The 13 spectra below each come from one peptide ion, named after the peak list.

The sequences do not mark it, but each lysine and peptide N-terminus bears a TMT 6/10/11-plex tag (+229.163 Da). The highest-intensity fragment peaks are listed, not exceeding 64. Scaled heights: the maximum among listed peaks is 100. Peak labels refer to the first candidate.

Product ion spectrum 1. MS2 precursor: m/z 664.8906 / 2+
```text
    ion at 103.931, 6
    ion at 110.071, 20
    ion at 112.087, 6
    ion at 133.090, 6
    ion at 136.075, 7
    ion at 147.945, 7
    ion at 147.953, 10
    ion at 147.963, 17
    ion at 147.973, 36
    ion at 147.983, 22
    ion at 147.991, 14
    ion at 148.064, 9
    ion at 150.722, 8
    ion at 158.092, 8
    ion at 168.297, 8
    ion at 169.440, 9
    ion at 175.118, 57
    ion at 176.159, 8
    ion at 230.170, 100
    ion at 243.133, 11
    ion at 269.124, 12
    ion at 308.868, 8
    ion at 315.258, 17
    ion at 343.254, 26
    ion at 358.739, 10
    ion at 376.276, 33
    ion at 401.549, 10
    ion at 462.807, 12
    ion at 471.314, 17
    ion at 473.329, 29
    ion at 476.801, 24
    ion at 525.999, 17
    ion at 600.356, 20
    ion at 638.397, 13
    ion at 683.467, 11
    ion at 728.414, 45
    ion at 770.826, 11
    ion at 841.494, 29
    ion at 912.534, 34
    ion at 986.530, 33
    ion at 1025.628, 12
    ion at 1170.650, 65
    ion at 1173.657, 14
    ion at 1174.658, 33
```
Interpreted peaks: {"Imm-R-NH3": 112.09, "y1-NH3+": 158.09, "y1+": 175.12, "tag ion": 230.17, "a1+": 315.26, "b1+": 343.25, "b2+": 471.31, "b3+": 600.36, "b4+": 728.41, "b5+": 841.49, "b6+": 912.53, "y8+": 986.53, "b7+": 1025.63}
Rank 1: LQEQLALER [99%]
Modifications: only the fixed ones; Elemental formula: C55[13C]4H102N15[15N]O18; Order not shown by the fragments: none

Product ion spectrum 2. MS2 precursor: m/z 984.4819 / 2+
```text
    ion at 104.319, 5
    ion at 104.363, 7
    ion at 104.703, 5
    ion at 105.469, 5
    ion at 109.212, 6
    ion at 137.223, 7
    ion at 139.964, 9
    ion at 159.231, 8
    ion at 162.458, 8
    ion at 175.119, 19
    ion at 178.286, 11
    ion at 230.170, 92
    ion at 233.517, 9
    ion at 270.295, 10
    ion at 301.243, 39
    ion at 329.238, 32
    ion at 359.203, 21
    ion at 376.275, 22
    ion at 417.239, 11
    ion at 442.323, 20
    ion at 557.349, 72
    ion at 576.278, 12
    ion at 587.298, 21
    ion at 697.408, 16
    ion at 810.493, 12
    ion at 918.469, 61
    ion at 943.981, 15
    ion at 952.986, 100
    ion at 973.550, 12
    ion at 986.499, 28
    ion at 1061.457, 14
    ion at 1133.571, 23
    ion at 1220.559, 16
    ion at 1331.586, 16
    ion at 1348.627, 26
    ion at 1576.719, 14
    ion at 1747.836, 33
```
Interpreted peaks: {"y1+": 175.12, "tag ion": 230.17, "a1+": 301.24, "b1+": 329.24, "y3-CH4SO+": 359.20, "b2+": 442.32, "b3+": 557.35, "y8-CH4SO+": 918.47, "b7+": 986.50, "b8+": 1133.57}
Rank 1: VLDQGEDFPVSEM[Oxidation]TR [90%]
Modifications: oxidation on M13; Elemental formula: C81[13C]4H135N20[15N]O30S; Order not shown by the fragments: Q4-D7, P9-T14

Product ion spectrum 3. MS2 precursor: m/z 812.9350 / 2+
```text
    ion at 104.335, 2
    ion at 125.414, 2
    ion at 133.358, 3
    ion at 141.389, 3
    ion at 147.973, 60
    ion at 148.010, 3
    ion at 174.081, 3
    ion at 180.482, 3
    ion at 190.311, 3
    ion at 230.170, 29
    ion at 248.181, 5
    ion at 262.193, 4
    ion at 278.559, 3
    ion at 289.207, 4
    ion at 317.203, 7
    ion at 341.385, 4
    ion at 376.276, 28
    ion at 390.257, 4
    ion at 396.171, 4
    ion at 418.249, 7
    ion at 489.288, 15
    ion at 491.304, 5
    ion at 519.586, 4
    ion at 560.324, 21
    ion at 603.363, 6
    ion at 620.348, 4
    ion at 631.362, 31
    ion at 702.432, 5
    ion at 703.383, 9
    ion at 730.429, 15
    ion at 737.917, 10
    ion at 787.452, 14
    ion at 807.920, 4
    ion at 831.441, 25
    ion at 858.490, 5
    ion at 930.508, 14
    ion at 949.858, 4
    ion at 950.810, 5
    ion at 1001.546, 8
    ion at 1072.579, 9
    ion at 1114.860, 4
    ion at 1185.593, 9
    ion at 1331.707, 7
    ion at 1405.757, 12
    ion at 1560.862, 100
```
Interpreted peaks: {"tag ion": 230.17, "a1+": 289.21, "b1+": 317.20, "y1+": 376.28, "a2+": 390.26, "b2+": 418.25, "b3+": 489.29, "y2+": 491.30, "b4+": 560.32, "a5+": 603.36, "y3+": 620.35, "b5+": 631.36, "a6+": 702.43, "y4-CH4SO+": 703.38, "b6+": 730.43, "b7+": 787.45, "y6-CH4SO+": 831.44, "b8+": 858.49, "y7-CH4SO+": 930.51, "y8-CH4SO+": 1001.55, "y9-CH4SO+": 1072.58, "b11-CH4SO+": 1185.59}
Rank 1: STAAAVGAM[Oxidation]EDK [99%]
Modifications: oxidation on M9; Elemental formula: C62[13C]8H119N15[15N]2O24S; Order not shown by the fragments: none

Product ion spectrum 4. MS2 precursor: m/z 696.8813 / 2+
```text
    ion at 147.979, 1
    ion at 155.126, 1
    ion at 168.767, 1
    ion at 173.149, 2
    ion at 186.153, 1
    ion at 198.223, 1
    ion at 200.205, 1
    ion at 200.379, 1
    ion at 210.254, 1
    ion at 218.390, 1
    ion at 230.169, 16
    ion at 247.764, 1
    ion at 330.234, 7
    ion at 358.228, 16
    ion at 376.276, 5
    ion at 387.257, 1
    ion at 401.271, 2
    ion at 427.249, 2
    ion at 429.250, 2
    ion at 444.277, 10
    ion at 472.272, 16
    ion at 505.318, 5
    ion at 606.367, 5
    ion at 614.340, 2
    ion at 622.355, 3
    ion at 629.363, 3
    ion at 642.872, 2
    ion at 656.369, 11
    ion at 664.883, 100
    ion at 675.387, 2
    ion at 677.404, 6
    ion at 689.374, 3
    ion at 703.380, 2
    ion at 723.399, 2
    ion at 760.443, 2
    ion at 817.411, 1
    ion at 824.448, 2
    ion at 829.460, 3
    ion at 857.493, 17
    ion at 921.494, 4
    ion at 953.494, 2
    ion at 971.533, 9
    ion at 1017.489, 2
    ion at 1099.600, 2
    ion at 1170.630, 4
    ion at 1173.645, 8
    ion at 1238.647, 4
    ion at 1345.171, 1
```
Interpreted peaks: {"tag ion": 230.17, "a1+": 330.23, "b1+": 358.23, "y1+": 376.28, "a2+": 444.28, "b2+": 472.27, "y2+": 505.32, "y3+": 606.37, "precursor-CH4SO++": 664.88, "y4+": 677.40, "b5-CH4SO+": 723.40, "y5-CH4SO+": 760.44, "b6-CH4SO+": 824.45, "y6-CH4SO+": 857.49, "y6+": 921.49, "b7-CH4SO+": 953.49, "y7-CH4SO+": 971.53, "b7+": 1017.49}
Rank 1: QNPM[Oxidation]ATEK [99%]
Modifications: oxidation on M4; Elemental formula: C53[13C]8H103N13[15N]2O19S; Order not shown by the fragments: P3-M4

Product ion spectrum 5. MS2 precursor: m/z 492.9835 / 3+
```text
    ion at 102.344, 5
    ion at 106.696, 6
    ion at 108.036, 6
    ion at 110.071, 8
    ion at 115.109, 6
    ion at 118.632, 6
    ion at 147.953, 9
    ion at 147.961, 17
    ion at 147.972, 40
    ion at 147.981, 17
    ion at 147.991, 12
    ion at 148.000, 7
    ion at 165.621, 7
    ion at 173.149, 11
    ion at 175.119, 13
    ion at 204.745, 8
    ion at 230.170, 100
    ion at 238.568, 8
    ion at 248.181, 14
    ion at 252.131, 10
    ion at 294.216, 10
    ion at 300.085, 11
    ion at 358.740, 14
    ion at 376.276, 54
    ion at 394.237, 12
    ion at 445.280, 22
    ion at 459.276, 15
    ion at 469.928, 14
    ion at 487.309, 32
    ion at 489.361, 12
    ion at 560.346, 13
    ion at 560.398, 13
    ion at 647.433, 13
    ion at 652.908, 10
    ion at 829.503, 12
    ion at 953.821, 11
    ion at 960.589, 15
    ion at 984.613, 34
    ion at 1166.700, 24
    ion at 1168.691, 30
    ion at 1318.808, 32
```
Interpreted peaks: {"tag ion": 230.17, "b1++": 294.22, "b2++": 358.74, "y1+": 376.28, "b4++": 459.28, "precursor-NH3+++": 487.31, "y2+": 489.36, "y3+": 560.40, "y4+": 647.43}
Rank 1: KENSALK [99%]
Modifications: only the fixed ones; Elemental formula: C57[13C]12H120N13[15N]3O18; Order not shown by the fragments: none

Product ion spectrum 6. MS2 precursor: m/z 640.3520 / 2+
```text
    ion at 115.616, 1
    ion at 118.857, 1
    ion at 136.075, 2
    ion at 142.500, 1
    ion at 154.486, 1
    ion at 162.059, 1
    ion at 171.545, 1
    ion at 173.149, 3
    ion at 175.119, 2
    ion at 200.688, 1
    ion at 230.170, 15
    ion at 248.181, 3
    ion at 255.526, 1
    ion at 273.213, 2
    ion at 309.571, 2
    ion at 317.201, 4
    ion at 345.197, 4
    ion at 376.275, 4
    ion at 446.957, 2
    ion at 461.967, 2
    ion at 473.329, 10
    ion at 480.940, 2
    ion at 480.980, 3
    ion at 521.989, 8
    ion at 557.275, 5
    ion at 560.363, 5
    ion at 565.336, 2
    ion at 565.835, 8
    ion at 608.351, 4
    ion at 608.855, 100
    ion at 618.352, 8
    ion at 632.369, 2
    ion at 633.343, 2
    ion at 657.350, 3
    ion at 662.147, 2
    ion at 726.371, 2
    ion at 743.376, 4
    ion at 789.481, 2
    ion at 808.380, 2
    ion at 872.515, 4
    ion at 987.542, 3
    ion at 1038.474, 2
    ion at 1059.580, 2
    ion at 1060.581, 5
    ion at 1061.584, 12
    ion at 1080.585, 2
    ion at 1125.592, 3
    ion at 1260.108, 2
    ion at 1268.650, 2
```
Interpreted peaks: {"tag ion": 230.17, "a1+": 317.20, "b1+": 345.20, "y1+": 376.28, "y2+": 473.33, "b3-CH4SO+": 557.28, "y3+": 560.36, "precursor-CH4SO++": 608.35, "b5-CH4SO+": 743.38}
Rank 1: DM[Oxidation]EVSPK [90%]
Modifications: oxidation on M2; Elemental formula: C49[13C]8H96N10[15N]2O18S; Order not shown by the fragments: M2-V4

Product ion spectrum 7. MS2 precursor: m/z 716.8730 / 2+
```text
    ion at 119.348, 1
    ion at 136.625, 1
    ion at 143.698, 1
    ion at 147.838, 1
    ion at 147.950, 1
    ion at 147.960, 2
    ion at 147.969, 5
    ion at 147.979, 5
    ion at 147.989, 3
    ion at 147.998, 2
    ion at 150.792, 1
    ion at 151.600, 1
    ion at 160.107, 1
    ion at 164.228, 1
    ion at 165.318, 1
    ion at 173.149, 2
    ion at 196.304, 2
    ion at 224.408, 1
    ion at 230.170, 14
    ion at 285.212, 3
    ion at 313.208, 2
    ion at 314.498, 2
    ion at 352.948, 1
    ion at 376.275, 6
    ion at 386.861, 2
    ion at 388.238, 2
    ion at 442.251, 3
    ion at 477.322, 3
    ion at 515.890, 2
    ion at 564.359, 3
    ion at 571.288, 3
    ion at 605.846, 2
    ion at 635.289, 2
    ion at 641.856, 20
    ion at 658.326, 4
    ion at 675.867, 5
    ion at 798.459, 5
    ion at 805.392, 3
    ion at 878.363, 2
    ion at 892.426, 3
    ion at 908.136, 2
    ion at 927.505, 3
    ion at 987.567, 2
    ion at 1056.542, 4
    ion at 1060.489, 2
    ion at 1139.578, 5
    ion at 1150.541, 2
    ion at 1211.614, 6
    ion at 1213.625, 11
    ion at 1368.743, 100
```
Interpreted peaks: {"tag ion": 230.17, "y1+": 376.28, "b2-CH4SO+": 442.25, "y2+": 477.32, "y3+": 564.36, "b3+": 635.29, "b4-CH4SO+": 658.33, "y5+": 798.46, "b5-CH4SO+": 805.39, "b6-CH4SO+": 892.43, "y6+": 927.51, "y7+": 1056.54}
Rank 1: M[Oxidation]EESFSTK [90%]
Modifications: oxidation on M1; Elemental formula: C56[13C]8H103N11[15N]2O21S; Order not shown by the fragments: S4-F5

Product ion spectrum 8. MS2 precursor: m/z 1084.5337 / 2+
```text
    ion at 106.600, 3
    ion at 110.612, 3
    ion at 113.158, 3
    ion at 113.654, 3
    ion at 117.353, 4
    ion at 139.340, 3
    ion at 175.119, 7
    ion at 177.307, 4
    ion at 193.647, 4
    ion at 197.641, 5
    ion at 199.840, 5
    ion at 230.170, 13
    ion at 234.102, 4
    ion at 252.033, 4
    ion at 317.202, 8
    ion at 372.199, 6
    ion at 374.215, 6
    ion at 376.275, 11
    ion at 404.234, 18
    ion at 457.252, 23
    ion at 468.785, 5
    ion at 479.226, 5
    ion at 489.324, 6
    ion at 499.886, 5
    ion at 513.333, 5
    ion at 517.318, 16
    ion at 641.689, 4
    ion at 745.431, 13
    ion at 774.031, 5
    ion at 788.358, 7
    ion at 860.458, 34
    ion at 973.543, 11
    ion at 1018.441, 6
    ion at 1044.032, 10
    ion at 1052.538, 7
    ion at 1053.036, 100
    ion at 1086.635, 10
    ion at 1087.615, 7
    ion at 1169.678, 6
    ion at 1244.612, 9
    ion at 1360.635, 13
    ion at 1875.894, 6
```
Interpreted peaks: {"y1+": 175.12, "tag ion": 230.17, "b1+": 317.20, "y3+": 374.22, "b2+": 404.23, "y4-CH4SO+": 457.25, "a3+": 489.32, "b3+": 517.32, "b5+": 745.43, "y7-CH4SO+": 788.36, "b6+": 860.46, "b7+": 973.54, "y9-CH4SO+": 1018.44, "precursor-CH4SO++": 1052.54, "b8+": 1086.64, "y11-CH4SO+": 1244.61}
Rank 1: SSLLDDLLTESEDM[Oxidation]AQR [99%]
Modifications: oxidation on M14; Elemental formula: C86[13C]4H151N22[15N]O36S; Order not shown by the fragments: L4-D5, T9-M14, A15-Q16

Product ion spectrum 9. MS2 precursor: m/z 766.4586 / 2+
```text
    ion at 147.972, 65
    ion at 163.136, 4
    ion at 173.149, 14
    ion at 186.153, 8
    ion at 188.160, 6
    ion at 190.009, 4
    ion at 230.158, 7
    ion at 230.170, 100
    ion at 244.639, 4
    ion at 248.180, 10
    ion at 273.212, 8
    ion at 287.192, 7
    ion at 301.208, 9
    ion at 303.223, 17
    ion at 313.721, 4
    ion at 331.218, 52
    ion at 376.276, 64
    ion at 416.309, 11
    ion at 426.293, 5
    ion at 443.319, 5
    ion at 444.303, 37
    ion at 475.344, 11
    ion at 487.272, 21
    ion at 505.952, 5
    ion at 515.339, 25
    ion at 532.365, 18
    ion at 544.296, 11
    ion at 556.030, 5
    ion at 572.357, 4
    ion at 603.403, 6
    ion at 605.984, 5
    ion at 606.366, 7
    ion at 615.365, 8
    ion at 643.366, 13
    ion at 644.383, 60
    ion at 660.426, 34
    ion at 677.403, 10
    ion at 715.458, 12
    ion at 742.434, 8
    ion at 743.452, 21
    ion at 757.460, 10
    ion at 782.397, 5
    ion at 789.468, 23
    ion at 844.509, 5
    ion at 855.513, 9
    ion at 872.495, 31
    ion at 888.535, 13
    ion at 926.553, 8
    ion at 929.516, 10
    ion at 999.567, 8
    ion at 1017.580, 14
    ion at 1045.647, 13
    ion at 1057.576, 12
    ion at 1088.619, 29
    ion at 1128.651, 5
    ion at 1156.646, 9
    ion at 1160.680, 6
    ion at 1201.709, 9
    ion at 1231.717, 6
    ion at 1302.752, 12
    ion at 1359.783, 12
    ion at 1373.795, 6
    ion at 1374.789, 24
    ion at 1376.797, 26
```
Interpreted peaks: {"tag ion": 230.17, "a1+": 303.22, "b1+": 331.22, "y1+": 376.28, "a2+": 416.31, "b2-H2O+": 426.29, "b2+": 444.30, "y2+": 475.34, "b3+": 515.34, "y3+": 532.37, "y4+": 603.40, "b4+": 644.38, "y5+": 660.43, "a5+": 715.46, "b5+": 743.45, "precursor-H2O++": 757.46, "y6+": 789.47, "b6+": 872.50, "y7+": 888.54, "b7+": 929.52, "y8-H2O+": 999.57, "y8+": 1017.58, "b9+": 1057.58, "y9+": 1088.62, "a10+": 1128.65, "b10+": 1156.65, "y10+": 1201.71}
Rank 1: TIAEVEGAGVK [99%]
Modifications: only the fixed ones; Elemental formula: C62[13C]8H120N14[15N]2O21; Order not shown by the fragments: none

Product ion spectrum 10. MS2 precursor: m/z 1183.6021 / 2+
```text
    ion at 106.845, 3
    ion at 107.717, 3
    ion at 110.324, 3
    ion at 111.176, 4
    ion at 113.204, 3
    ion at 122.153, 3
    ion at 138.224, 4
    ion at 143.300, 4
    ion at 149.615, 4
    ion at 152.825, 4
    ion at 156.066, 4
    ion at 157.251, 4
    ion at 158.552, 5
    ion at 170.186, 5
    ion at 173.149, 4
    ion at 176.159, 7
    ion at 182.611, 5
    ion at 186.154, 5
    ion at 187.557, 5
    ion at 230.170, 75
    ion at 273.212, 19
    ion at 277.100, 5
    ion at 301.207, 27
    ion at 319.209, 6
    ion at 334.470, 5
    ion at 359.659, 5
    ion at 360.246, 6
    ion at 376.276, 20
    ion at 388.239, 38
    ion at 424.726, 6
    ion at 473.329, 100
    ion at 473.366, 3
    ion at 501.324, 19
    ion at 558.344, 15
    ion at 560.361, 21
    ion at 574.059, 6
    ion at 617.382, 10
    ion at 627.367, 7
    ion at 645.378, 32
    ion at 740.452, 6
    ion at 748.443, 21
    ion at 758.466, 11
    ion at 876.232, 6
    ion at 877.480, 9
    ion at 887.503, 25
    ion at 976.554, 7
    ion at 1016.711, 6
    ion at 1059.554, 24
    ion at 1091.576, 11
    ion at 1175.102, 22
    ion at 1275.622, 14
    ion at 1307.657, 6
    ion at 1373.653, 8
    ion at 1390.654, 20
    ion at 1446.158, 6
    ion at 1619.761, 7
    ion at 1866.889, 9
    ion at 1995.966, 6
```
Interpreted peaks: {"tag ion": 230.17, "a1+": 273.21, "b1+": 301.21, "a2+": 360.25, "y1+": 376.28, "b2+": 388.24, "y2+": 473.33, "b3+": 501.32, "b4+": 558.34, "y3+": 560.36, "a5+": 617.38, "b5-H2O+": 627.37, "b5+": 645.38, "b6-H2O+": 740.45, "y5+": 748.44, "b6+": 758.47, "y6+": 877.48, "b7+": 887.50, "y7+": 976.55, "b9+": 1059.55, "y8+": 1091.58, "precursor-NH3++": 1175.10, "b11+": 1275.62, "y10+": 1307.66, "b12+": 1390.65}
Rank 1: ASLGSLEGDTDDVETSSPK [99%]
Modifications: only the fixed ones; Elemental formula: C93[13C]8H166N22[15N]2O40; Order not shown by the fragments: G8-D9, T10-D11, T15-S16

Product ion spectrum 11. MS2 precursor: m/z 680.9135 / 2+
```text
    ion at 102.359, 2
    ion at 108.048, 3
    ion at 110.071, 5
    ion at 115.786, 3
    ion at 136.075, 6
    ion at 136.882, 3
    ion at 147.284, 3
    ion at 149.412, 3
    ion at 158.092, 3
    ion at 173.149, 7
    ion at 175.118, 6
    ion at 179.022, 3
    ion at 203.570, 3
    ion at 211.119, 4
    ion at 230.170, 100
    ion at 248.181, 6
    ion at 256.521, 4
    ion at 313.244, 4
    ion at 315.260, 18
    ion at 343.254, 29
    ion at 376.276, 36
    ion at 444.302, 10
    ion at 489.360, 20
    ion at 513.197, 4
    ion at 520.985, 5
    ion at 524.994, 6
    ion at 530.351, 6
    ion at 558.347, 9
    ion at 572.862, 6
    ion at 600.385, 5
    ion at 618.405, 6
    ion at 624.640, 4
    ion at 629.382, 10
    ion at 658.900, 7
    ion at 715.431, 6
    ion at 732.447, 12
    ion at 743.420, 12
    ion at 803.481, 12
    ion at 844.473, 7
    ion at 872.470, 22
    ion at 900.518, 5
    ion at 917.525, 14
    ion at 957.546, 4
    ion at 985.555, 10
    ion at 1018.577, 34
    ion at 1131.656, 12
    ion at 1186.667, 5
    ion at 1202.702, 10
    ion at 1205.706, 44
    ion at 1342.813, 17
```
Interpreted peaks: {"tag ion": 230.17, "a1+": 315.26, "b1+": 343.25, "y1+": 376.28, "b2+": 444.30, "y2+": 489.36, "a3+": 530.35, "b3+": 558.35, "y3-H2O+": 600.39, "y3+": 618.41, "b4+": 629.38, "a5+": 715.43, "y4+": 732.45, "b5+": 743.42, "y5+": 803.48, "a6+": 844.47, "b6+": 872.47, "y6+": 917.53, "b7+": 985.56, "y7+": 1018.58}
Rank 1: ITNANELK [99%]
Modifications: only the fixed ones; Elemental formula: C54[13C]8H107N13[15N]2O18; Order not shown by the fragments: none

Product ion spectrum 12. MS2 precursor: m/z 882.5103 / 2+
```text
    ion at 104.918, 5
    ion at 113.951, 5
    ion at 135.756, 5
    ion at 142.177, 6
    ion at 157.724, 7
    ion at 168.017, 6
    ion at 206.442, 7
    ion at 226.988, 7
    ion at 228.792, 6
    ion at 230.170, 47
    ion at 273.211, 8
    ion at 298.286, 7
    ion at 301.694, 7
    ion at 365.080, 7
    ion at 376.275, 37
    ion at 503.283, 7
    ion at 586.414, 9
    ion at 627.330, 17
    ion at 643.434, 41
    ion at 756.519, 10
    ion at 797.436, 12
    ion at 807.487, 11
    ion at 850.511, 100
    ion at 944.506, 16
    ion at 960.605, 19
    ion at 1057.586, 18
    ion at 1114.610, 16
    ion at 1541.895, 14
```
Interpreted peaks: {"tag ion": 230.17, "y1+": 376.28, "y3+": 586.41, "b4-CH4SO+": 627.33, "y4+": 643.43, "y5+": 756.52, "b6-CH4SO+": 797.44, "precursor-CH4SO++": 850.51, "b7-CH4SO+": 944.51, "y7+": 960.61, "b8-CH4SO+": 1057.59, "b9-CH4SO+": 1114.61}
Rank 1: M[Oxidation]AENLGFLGPLK [90%]
Modifications: oxidation on M1; Elemental formula: C75[13C]8H136N16[15N]2O21S; Order not shown by the fragments: M1-L5, G6-F7, P10-L11

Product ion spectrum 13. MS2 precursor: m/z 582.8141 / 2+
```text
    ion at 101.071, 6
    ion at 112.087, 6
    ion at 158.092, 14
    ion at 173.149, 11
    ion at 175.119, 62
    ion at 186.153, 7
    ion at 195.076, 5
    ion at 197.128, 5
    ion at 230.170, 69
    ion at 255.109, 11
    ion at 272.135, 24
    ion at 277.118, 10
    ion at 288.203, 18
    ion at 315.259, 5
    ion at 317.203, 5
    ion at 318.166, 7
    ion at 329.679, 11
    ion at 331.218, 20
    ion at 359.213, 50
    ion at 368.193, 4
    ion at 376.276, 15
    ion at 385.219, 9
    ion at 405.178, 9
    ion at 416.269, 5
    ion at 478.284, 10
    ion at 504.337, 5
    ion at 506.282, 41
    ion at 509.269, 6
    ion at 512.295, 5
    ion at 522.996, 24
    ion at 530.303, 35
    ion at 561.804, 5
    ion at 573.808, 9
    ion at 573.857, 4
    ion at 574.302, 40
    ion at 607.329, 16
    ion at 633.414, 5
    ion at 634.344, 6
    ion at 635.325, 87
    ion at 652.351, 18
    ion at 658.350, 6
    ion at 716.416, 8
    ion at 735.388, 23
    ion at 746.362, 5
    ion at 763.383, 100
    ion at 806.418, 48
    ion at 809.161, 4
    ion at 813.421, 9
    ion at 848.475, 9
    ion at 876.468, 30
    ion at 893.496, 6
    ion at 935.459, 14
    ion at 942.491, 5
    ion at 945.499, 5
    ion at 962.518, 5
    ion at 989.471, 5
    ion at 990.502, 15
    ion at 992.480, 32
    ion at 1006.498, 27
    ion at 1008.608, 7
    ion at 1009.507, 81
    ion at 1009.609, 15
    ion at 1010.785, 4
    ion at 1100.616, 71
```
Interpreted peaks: {"Imm-Q": 101.07, "Imm-R-NH3": 112.09, "y1-NH3+": 158.09, "y1+": 175.12, "tag ion": 230.17, "y2-NH3+": 272.14, "int(FE)": 277.12, "a1+": 331.22, "b1+": 359.21, "y3-NH3+": 385.22, "int(FEQ)": 405.18, "a2+": 478.28, "b2+": 506.28, "y4-H2O+": 512.30, "y4+": 530.30, "precursor-H2O++": 573.81, "precursor-NH3++": 574.30, "a3+": 607.33, "b3+": 635.33, "a4+": 735.39, "b4-NH3+": 746.36, "b4+": 763.38, "y6+": 806.42, "a5+": 848.48, "b5+": 876.47, "a6+": 962.52, "b6+": 990.50}
Rank 1: EFEQLNR [95%]
Modifications: only the fixed ones; Elemental formula: C48[13C]4H82N13[15N]O16; Order not shown by the fragments: none

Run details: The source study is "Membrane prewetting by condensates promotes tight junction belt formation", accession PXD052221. Sample species: Canis lupus familiaris. The peptides come from proteins digested with trypsin. Mass spectrometer: Orbitrap Fusion Lumos.